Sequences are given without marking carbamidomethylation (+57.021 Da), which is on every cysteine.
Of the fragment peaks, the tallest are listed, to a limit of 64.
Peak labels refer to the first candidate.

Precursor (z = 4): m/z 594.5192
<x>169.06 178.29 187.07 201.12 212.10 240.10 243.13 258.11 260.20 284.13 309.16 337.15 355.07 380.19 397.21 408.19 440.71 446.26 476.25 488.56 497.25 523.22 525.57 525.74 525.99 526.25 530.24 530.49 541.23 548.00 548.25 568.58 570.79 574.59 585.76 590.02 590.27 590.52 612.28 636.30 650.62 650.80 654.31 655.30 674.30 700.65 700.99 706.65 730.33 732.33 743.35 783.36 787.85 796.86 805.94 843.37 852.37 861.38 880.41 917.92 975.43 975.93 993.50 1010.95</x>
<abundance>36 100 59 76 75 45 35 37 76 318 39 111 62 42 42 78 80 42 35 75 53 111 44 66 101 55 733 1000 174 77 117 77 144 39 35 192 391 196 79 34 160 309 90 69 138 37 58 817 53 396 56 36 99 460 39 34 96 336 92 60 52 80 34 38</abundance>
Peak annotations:
260.20 → y2+
446.26 → y4+
743.35 → y6+
880.41 → y7+
440.71 → y7++
993.50 → y8+
497.25 → y8++
570.79 → y9++
650.80 → y10++
732.33 → y11++
488.56 → y11+++
796.86 → y12++
861.38 → y13++
574.59 → y13+++
917.92 → y14++
612.28 → y14+++
975.43 → y15++
650.62 → y15+++
1010.95 → y16++
674.30 → y16+++
706.65 → y17+++
530.24 → y17++++
730.33 → y18+++
548.00 → y18++++
187.07 → b2+
258.11 → b3+
541.23 → b6+
654.31 → b7+
783.36 → b8+
787.85 → y12-H2O++
852.37 → y13-H2O++
169.06 → b2-H2O+
240.10 → b3-H2O+
337.15 → b4-H2O+
408.19 → b5-H2O+
523.22 → b6-H2O+
636.30 → b7-H2O+
590.02 → p-H2O++++
590.27 → p-NH3++++
243.13 → int LE
284.13 → int PAD
397.21 → int PADL
526.25 → int PADLE
655.30 → int PADLEE
530.49 → y17++++ M+1
548.25 → y18++++ M+1
590.52 → p-NH3++++ M+1
975.93 → y15++ M+1
First choice: EGAPADLEEYCFIHCHGELK (prob. 99%)
Mods: only the fixed ones
Elemental formula: C103H151N27O34S2
Explained intensity: 90%
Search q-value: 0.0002
Protein: PTS system glucitol/sorbitol-specific EIIA component (srlB, P05706)
Position in protein: 30-49
Protein's organism: Escherichia coli
Observed mass: 2374.048 Da

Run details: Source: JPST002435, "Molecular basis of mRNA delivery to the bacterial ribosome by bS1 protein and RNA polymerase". Taxon: Escherichia coli. Sample conditions: fraction: peptide SEC fraction 8. The digesting enzyme was trypsin. Spectra were acquired by HCD fragmentation; the instrument was Orbitrap Fusion Lumos.